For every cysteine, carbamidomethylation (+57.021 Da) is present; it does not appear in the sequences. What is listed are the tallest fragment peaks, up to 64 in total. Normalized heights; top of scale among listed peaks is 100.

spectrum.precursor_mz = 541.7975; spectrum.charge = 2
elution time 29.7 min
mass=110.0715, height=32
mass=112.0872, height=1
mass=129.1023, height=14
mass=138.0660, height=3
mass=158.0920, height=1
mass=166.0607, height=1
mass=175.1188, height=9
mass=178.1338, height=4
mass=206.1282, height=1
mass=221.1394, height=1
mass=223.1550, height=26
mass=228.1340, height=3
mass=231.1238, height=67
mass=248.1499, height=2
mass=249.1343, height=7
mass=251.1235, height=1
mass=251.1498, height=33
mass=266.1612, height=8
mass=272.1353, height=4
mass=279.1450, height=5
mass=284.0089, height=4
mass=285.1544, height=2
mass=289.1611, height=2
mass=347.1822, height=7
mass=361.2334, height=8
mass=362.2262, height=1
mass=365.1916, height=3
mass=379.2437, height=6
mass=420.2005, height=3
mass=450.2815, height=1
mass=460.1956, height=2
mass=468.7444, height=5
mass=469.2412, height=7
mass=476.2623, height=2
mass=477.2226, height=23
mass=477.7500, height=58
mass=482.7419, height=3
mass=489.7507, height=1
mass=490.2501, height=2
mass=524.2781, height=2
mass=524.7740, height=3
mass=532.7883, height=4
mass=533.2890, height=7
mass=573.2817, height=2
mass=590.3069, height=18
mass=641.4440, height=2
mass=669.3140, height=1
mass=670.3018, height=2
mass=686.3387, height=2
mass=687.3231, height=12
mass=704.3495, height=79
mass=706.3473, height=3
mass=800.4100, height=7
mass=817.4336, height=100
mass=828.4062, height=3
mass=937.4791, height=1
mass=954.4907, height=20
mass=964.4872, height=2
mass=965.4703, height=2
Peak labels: 175.12 y1 +R | 289.16 y2 +N | 420.20 y3 +M | 477.22 y4 +G | 590.31 y5 +L | 704.35 y6 +N | 817.43 y7 +L | 954.49 y8 +H | 477.75 y8++ | 266.16 b2 +KH | 379.24 b3 +L | 158.09 y1-NH3 | 272.14 y2-NH3 | 460.20 y4-NH3 | 573.28 y5-NH3 | 687.32 y6-NH3 | 800.41 y7-NH3 | 469.24 y8-NH3++ | 248.15 b2-H2O | 249.13 b2-NH3 | 361.23 b3-H2O | 476.26 b4-NH3 | 532.79 p-H2O++ | 533.29 p-NH3++ | 223.16 HL-CO internal | 228.13 LN internal | 251.15 HL internal | 285.15 NLG internal | 365.19 HLN internal | 110.07 immonium H | 112.09 immonium R-NH3
First choice: KHLNLGMNR
Chance of being right: 99%
Next best: none in contention
Modifications: none
Formula: C45H79N17O12S
Error: -1.0 ppm
Explained intensity: 77%
Backbone bonds with an ion: 8 of 8
From protein: Ras suppressor protein 1 (RSU1, Q15404)
Taxon: Homo sapiens
Residues the ladder does not order: none

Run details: Origin (species): Homo sapiens. The fragmentation method was HCD.